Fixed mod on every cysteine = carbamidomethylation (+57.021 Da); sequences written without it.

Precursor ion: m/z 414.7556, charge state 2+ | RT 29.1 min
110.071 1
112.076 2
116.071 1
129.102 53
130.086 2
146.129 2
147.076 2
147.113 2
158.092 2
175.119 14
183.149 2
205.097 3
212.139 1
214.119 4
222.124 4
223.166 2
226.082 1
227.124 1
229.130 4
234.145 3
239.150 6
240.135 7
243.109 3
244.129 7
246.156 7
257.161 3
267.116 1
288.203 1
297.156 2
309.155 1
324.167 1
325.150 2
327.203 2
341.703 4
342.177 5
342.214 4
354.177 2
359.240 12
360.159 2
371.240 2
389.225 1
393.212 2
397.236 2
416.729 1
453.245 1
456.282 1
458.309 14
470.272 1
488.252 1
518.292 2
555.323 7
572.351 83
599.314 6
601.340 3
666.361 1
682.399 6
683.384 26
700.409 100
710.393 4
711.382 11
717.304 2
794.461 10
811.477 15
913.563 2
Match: KQNVIAR 0.99
Formula: C35H65N13O10 | Bond coverage: 6 of 6 | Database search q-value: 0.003
Assignments: 175.119 y1, 246.156 y2, 359.240 y3, 458.309 y4, 572.351 y5, 700.409 y6, 257.161 b2, 470.272 b4, 158.092 y1-NH3, 229.130 y2-NH3, 342.214 y3-NH3, 555.323 y5-NH3, 683.384 y6-NH3, 239.150 b2-H2O, 240.135 b2-NH3, 354.177 b3-NH3, 453.245 b4-NH3, 227.124 b4-NH3(2+), 214.119 int NV, 243.109 int QN, 327.203 int NVI, 342.177 int QNV

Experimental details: Enzymatic digestion was performed using trypsin. Tandem mass spectra were obtained on Orbitrap Exploris 480.